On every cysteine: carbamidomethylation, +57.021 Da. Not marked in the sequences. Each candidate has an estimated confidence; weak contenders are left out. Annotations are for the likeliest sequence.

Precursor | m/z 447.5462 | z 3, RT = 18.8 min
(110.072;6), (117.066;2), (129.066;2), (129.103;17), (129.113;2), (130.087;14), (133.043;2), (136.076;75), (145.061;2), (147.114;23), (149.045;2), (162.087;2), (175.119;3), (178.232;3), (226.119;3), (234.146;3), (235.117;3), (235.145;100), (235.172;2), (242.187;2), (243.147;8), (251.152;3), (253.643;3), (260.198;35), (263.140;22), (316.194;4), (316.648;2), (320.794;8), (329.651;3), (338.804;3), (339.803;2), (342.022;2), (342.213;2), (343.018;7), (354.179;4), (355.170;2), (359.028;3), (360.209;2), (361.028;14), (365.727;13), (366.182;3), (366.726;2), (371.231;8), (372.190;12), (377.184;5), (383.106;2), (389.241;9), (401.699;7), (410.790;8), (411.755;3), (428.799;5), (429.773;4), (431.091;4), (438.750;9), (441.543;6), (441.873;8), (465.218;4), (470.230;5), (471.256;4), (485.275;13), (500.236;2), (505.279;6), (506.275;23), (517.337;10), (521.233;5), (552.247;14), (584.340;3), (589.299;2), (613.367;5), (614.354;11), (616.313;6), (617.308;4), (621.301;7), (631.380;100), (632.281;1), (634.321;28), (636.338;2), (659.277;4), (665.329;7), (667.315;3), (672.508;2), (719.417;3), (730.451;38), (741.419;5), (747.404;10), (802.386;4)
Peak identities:
147.114 y1 +K
234.146 y2 +S
465.218 y4 +AC
552.247 y5 +S
665.329 y6 +I
802.386 y7 +H
401.699 y7^2
470.230 y8^2 +H
129.103 y1-18
130.087 y1-17
521.233 b4-18
659.277 b5-17
329.651 b5-18^2
441.543 precursor-18^3
441.873 precursor-17^3
110.072 immonium H
133.043 immonium C(cam)
Putative IDs:
- QCLHHISACSK - 90%
Mods: only the fixed ones | Elemental formula: C54H89N19O17S2 | Precursor error: +3.2 ppm | Share of listed intensity explained: 16% | Cleavages seen: 7 of 10 | Observed mass: 1339.617 Da
Likely interfering peptide: YVNKEIK/2 at m/z 447.26, with y2 260.198, b2 263.140, b3 377.184, y3 389.241, b4 505.279, y4 517.337, y5 631.380, b5 634.321, y6 730.451, b6 747.404

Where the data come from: enzyme=trypsin. The instrument in this experiment was Orbitrap Fusion Lumos; ions were fragmented by HCD.